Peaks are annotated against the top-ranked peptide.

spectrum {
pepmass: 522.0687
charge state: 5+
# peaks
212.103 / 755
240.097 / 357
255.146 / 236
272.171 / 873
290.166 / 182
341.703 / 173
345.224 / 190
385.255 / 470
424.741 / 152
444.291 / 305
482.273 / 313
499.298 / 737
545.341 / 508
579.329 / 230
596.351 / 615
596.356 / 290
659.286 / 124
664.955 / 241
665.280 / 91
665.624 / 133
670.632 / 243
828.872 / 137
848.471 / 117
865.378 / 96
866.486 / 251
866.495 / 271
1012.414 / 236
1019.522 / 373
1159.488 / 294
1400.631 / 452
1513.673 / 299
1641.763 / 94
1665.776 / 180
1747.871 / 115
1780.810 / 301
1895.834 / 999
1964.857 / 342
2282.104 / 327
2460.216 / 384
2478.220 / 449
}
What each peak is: 545.341 = y5 | 2478.220 = y21 | 2460.216 = y21-H2O | 1019.522 = y17^2 | 2282.104 = y19 | 444.291 = y4 | 866.486 = y8 | 345.224 = y3 | 341.703 = y6^2 | 424.741 = y8-H2O^2 | 848.471 = y8-H2O | 1641.763 = b13
Proposed sequence: KPVDEYKDC(cam)H(cam)LAQVPSHTVVAR [very weak] / KPVDEYK(cam)DC(cam)HLAQVPSHTVVAR [very weak]
These differ only in where the modification sits.

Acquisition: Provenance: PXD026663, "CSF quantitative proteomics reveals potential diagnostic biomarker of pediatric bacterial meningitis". This one is from Homo sapiens. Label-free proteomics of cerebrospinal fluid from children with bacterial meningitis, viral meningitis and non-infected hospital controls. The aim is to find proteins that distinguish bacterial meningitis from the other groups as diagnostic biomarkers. The sample: material: cerebrospinal fluid. Digestion protease: trypsin. These spectra were measured on Q Exactive. Note that fragments of known charge are reported as if singly charged.